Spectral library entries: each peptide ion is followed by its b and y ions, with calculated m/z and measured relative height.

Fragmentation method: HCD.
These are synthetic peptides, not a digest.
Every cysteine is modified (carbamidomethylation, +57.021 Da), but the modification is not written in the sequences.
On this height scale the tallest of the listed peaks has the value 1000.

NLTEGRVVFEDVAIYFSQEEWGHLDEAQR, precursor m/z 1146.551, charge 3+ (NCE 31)
  pic 175.119 intensité 488 = y1
  pic 228.134 intensité 269 = b2
  pic 303.178 intensité 126 = y2
  pic 374.215 intensité 411 = y3
  pic 434.717 intensité 354 = y7^2+
  pic 463.228 intensité 97 = y8^2+
  pic 503.257 intensité 676 = y4
  pic 556.268 intensité 222 = y9^2+
  pic 573.301 intensité 92 = b10^2+
  pic 618.284 intensité 565 = y5
  pic 630.815 intensité 784 = b11^2+
  pic 671.347 intensité 101 = b6
  pic 680.349 intensité 431 = b12^2+
  pic 685.310 intensité 76 = y11^2+
  pic 715.867 intensité 646 = b13^2+
  pic 731.368 intensité 567 = y6
  pic 749.339 intensité 121 = y12^2+
  pic 770.416 intensité 94 = b7
  pic 853.941 intensité 122 = b15^2+
  pic 866.390 intensité 124 = y14^2+
  pic 868.427 intensité 432 = y7
  pic 869.484 intensité 346 = b8
  pic 925.449 intensité 1000 = y8
  pic 927.475 intensité 148 = b16^2+
  pic 947.921 intensité 146 = y15^2+
  pic 1089.516 intensité 131 = y18^2+
  pic 1111.528 intensité 615 = y9
  pic 1145.595 intensité 205 = b10
  pic 1240.571 intensité 314 = y10
  pic 1260.622 intensité 673 = b11
  pic 1285.614 intensité 89 = b22^2+
  pic 1359.690 intensité 189 = b12
  pic 1369.613 intensité 255 = y11
  pic 1430.727 intensité 787 = b13
  pic 1497.672 intensité 270 = y12
  pic 1543.812 intensité 458 = b14
  pic 1584.704 intensité 406 = y13
  pic 1706.875 intensité 106 = b15
  pic 1731.772 intensité 336 = y14
  pic 1894.835 intensité 174 = y15

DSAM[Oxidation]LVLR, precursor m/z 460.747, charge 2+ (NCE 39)
  pic 175.119 intensité 610 = y1
  pic 203.066 intensité 197 = b2
  pic 274.103 intensité 111 = b3
  pic 288.203 intensité 517 = y2
  pic 324.199 intensité 23 = y5^2+
  pic 387.271 intensité 558 = y3
  pic 403.234 intensité 7 = y7^2+
  pic 421.139 intensité 70 = b4
  pic 500.355 intensité 1000 = y4
  pic 647.391 intensité 196 = y5
  pic 718.428 intensité 84 = y6

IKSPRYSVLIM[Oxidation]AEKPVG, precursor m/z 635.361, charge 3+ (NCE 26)
  pic 175.108 intensité 263 = y2
  pic 242.186 intensité 247 = b2
  pic 272.160 intensité 408 = y3
  pic 374.189 intensité 113 = y7^2+
  pic 400.255 intensité 132 = y4
  pic 430.731 intensité 331 = y8^2+
  pic 466.272 intensité 122 = b8^2+
  pic 487.273 intensité 87 = y9^2+
  pic 522.814 intensité 526 = b9^2+
  pic 579.356 intensité 448 = b10^2+
  pic 600.335 intensité 335 = y6
  pic 652.873 intensité 176 = b11^2+
  pic 747.371 intensité 604 = y7
  pic 752.913 intensité 238 = b13^2+
  pic 788.432 intensité 271 = y14^2+
  pic 816.961 intensité 151 = b14^2+
  pic 831.948 intensité 1000 = y15^2+
  pic 860.455 intensité 205 = y8
  pic 895.995 intensité 257 = y16^2+
  pic 931.536 intensité 140 = b8
  pic 1044.620 intensité 282 = b9
  pic 1157.704 intensité 120 = b10

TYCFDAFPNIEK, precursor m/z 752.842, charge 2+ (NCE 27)
  pic 147.113 intensité 61 = y1
  pic 265.118 intensité 363 = b2
  pic 276.155 intensité 132 = y2
  pic 389.239 intensité 56 = y3
  pic 425.149 intensité 293 = b3
  pic 503.282 intensité 48 = y4
  pic 540.772 intensité 3 = y9^2+
  pic 572.217 intensité 19 = b4
  pic 600.335 intensité 1000 = y5
  pic 620.787 intensité 303 = y10^2+
  pic 687.244 intensité 31 = b5
  pic 702.319 intensité 28 = y11^2+
  pic 747.404 intensité 356 = y6
  pic 758.281 intensité 26 = b6
  pic 818.441 intensité 292 = y7
  pic 905.350 intensité 28 = b7
  pic 933.468 intensité 569 = y8
  pic 1080.536 intensité 541 = y9
  pic 1116.446 intensité 5 = b9
  pic 1229.530 intensité 9 = b10
  pic 1240.567 intensité 497 = y10
  pic 1403.630 intensité 5 = y11

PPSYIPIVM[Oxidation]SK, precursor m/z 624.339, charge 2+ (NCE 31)
  pic 147.113 intensité 1000 = y1
  pic 195.113 intensité 162 = b2
  pic 234.145 intensité 991 = y2
  pic 282.145 intensité 159 = b3
  pic 381.180 intensité 182 = y3
  pic 445.208 intensité 251 = b4
  pic 480.249 intensité 165 = y4
  pic 558.292 intensité 531 = b5
  pic 575.812 intensité 255 = y10^2+
  pic 690.385 intensité 728 = y6
  pic 768.429 intensité 320 = b7
  pic 867.497 intensité 203 = b8
  pic 966.533 intensité 147 = y8
  pic 1053.565 intensité 227 = y9
  pic 1150.618 intensité 155 = y10

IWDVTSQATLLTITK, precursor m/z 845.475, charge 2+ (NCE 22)
  pic 147.113 intensité 41 = y1
  pic 248.160 intensité 191 = y2
  pic 300.171 intensité 514 = b2
  pic 361.245 intensité 141 = y3
  pic 415.198 intensité 638 = b3
  pic 462.292 intensité 342 = y4
  pic 514.266 intensité 314 = b4
  pic 615.314 intensité 175 = b5
  pic 688.460 intensité 93 = y6
  pic 702.346 intensité 48 = b6
  pic 788.933 intensité 166 = y14^2+
  pic 789.508 intensité 208 = y7
  pic 830.404 intensité 95 = b7
  pic 860.545 intensité 305 = y8
  pic 901.441 intensité 95 = b8
  pic 988.604 intensité 244 = y9
  pic 1002.489 intensité 55 = b9
  pic 1075.636 intensité 596 = y10
  pic 1176.683 intensité 1000 = y11
  pic 1228.657 intensité 121 = b11
  pic 1275.752 intensité 242 = y12
  pic 1329.705 intensité 43 = b12
  pic 1390.779 intensité 779 = y13
  pic 1442.789 intensité 11 = b13
  pic 1576.858 intensité 13 = y14

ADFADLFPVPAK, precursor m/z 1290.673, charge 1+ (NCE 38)
  pic 147.113 intensité 215 = y1
  pic 187.071 intensité 51 = b2
  pic 218.150 intensité 219 = y2
  pic 315.203 intensité 1000 = y3
  pic 334.140 intensité 706 = b3
  pic 405.177 intensité 97 = b4
  pic 414.271 intensité 39 = y4
  pic 511.324 intensité 63 = y5
  pic 520.204 intensité 220 = b5
  pic 633.288 intensité 67 = b6
  pic 658.392 intensité 18 = y6
  pic 780.356 intensité 11 = b7

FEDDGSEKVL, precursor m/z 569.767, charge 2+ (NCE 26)
  pic 132.102 intensité 173 = y1
  pic 231.170 intensité 125 = y2
  pic 277.118 intensité 679 = b2
  pic 359.265 intensité 77 = y3
  pic 392.145 intensité 149 = b3
  pic 431.711 intensité 5 = y8^2+
  pic 454.685 intensité 63 = b8^2+
  pic 488.308 intensité 38 = y4
  pic 496.233 intensité 23 = y9^2+
  pic 504.219 intensité 190 = b9^2+
  pic 507.172 intensité 83 = b4
  pic 564.194 intensité 23 = b5
  pic 575.340 intensité 43 = y5
  pic 632.361 intensité 166 = y6
  pic 651.226 intensité 29 = b6
  pic 747.388 intensité 180 = y7
  pic 780.268 intensité 114 = b7
  pic 862.415 intensité 1000 = y8
  pic 908.363 intensité 259 = b8
  pic 991.458 intensité 204 = y9
  pic 1007.432 intensité 249 = b9

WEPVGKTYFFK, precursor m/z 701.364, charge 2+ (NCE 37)
  pic 147.113 intensité 439 = y1
  pic 294.181 intensité 502 = y2
  pic 316.129 intensité 374 = b2
  pic 413.182 intensité 66 = b3
  pic 417.231 intensité 24 = y6^2+
  pic 441.250 intensité 318 = y3
  pic 445.742 intensité 80 = y7^2+
  pic 495.276 intensité 126 = y8^2+
  pic 543.803 intensité 387 = y9^2+
  pic 604.313 intensité 292 = y4
  pic 697.367 intensité 19 = b6
  pic 705.361 intensité 444 = y5
  pic 798.414 intensité 24 = b7
  pic 833.456 intensité 115 = y6
  pic 890.477 intensité 1000 = y7
  pic 989.545 intensité 369 = y8
  pic 1086.598 intensité 561 = y9